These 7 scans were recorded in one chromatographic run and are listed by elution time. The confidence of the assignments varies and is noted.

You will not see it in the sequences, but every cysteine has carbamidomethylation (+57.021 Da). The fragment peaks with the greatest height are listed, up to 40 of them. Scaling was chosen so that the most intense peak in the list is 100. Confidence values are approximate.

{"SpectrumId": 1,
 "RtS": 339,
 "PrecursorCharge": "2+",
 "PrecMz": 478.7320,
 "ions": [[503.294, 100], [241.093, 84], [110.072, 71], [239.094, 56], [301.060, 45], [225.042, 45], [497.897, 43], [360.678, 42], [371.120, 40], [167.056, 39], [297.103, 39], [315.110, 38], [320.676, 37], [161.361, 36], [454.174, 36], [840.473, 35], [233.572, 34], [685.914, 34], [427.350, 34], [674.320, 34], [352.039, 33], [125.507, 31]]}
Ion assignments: {"503.294": "y5", "110.072": "immonium H", "320.676": "y6++", "454.174": "b4"}
Ranking: {"SDNHGTVAR": 0.90}
Modified residues: none | Mass error: +2.4 ppm | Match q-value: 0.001

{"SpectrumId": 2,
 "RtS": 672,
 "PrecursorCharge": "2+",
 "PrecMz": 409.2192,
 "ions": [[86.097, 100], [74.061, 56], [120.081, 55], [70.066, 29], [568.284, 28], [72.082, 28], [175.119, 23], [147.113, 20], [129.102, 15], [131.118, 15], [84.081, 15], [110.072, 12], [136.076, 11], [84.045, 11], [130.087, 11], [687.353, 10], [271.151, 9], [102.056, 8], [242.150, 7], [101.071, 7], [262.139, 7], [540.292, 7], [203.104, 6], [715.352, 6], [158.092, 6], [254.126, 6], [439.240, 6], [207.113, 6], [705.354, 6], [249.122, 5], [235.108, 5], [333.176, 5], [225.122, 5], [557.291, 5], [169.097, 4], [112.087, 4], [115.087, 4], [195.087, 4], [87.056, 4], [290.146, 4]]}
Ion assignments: {"86.097": "immonium L/I", "74.061": "a1", "70.066": "immonium P", "147.113": "y1", "129.102": "y1-H2O", "84.081": "immonium K-NH3", "84.045": "immonium E-H2O", "130.087": "y1-NH3", "102.056": "immonium E", "203.104": "a2"}
Ranking: {"TETPLEK": 0.60, "other": 0.40}

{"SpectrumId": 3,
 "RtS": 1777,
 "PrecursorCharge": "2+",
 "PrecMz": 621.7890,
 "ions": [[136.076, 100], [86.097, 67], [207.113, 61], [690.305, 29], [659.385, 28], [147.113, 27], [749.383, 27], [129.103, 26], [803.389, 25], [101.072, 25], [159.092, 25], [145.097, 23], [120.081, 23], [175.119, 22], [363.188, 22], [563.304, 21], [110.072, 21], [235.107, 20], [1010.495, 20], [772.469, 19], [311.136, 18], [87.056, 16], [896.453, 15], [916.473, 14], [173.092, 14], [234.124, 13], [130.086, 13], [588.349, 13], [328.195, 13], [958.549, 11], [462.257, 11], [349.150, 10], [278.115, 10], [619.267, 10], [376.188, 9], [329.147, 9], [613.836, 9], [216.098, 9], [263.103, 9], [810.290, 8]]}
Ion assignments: {"136.076": "immonium Y", "86.097": "immonium L/I", "147.113": "y1", "129.103": "y1-H2O", "145.097": "a2", "87.056": "immonium N", "173.092": "b2", "130.086": "y1-NH3"}
Ranking: {"TADEYINSMAK": 0.60, "other": 0.40}

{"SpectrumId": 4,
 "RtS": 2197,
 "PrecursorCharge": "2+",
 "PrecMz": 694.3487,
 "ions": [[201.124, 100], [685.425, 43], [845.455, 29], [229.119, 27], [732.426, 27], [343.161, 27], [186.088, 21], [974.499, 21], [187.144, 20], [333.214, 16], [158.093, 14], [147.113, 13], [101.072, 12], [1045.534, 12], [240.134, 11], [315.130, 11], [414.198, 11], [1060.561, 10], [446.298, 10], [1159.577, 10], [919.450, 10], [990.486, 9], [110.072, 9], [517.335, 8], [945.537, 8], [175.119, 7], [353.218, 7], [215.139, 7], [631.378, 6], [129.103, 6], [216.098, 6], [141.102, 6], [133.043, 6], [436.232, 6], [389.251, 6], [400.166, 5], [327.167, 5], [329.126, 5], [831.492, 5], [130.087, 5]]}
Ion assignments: {"201.124": "a2", "685.425": "y7", "845.455": "y8", "229.119": "b2", "343.161": "b3", "186.088": "NA internal", "974.499": "y9", "333.214": "y3", "158.093": "NA-CO internal", "147.113": "y1", "1045.534": "y10", "240.134": "PAA internal", "315.130": "NAE internal", "414.198": "b4", "446.298": "y4", "1159.577": "y11", "517.335": "y5", "353.218": "PAAL internal", "129.103": "y1-H2O", "133.043": "immonium C(cam)", "400.166": "CPAA internal", "329.126": "CPA internal", "130.087": "y1-NH3"}
Ranking: {"DINAECPAALSVK": 0.99}
Modified residues: only the fixed ones | Mass error: +1.1 ppm | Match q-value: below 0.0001

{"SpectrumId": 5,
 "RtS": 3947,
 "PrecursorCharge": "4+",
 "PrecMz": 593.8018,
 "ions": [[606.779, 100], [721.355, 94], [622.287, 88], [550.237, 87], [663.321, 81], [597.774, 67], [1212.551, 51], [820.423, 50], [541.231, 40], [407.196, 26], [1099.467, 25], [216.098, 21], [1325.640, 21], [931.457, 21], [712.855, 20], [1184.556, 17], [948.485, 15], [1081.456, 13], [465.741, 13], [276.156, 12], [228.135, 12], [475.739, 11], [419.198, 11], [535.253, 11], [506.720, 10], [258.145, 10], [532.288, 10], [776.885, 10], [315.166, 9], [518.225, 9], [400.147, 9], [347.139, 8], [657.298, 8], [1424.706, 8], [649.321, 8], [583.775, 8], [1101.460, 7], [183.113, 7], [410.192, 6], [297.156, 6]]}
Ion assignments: {"606.779": "b10++", "721.355": "y6", "622.287": "y5", "550.237": "b9++", "663.321": "b11++", "597.774": "b10-H2O++", "1212.551": "b10", "820.423": "y7", "541.231": "b9-H2O++", "407.196": "y3", "1099.467": "b9", "216.098": "SQ internal", "1325.640": "b11", "931.457": "y8-NH3", "712.855": "b12++", "1184.556": "a10", "948.485": "y8", "1081.456": "b9-H2O", "465.741": "y8-H2O++", "276.156": "y2", "228.135": "VQ internal", "535.253": "y4", "506.720": "b8++", "258.145": "y2-H2O", "776.885": "b13++", "315.166": "VSQ internal", "518.225": "y4-NH3", "400.147": "b3", "347.139": "SQM internal", "657.298": "b5", "1424.706": "b12", "297.156": "VSQ-H2O internal"}
Ranking: {"MMHTRPEESLLVQVVSQMEK": 0.99}
Modified residues: none | Mass error: +3.5 ppm | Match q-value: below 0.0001

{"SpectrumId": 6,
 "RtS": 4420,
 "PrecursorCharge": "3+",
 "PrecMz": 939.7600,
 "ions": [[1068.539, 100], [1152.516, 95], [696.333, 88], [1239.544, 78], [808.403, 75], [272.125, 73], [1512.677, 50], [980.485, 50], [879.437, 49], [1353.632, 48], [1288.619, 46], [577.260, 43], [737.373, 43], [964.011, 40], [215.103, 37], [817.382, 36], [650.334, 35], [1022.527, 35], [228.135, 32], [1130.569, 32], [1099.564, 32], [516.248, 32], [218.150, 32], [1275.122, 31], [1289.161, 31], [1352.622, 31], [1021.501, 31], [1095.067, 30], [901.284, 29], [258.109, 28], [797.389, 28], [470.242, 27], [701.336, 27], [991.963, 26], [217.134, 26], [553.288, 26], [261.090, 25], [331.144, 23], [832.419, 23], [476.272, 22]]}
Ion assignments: {"1152.516": "y10", "696.333": "y6", "1239.544": "y11", "272.125": "b3", "1512.677": "y13", "1353.632": "y12 iso1", "215.103": "b2", "228.135": "GLG internal", "1352.622": "y12", "797.389": "y7", "470.242": "y4", "991.963": "y17++"}
Ranking: {"VDGLGDFMELEVCLSPEETPEHGEK": 0.90}
Modified residues: only the fixed ones | Mass error: +2.2 ppm | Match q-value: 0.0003

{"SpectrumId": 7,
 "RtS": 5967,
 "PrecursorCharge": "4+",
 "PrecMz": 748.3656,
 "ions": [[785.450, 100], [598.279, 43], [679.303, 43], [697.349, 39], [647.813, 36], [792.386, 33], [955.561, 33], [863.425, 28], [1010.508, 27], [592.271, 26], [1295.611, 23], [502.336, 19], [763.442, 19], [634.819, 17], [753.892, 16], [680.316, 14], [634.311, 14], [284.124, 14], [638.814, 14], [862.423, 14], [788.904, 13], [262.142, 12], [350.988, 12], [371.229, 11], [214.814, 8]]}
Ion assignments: {"598.279": "b11++", "679.303": "y6", "697.349": "b13++", "647.813": "b12++", "792.386": "y7", "863.425": "y8", "1010.508": "y9", "592.271": "y5", "753.892": "b14++", "638.814": "b12-H2O++", "788.904": "b15-NH3++", "262.142": "y2"}
Ranking: {"SLTGHNHFVSDVVISSDGQFALSGSWDK": 0.90}
Modified residues: none | Mass error: +4.2 ppm | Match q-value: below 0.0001

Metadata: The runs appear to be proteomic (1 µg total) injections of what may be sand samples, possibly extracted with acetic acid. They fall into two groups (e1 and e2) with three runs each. Proteins were proteolysed with trypsin. The fragmentation method was HCD.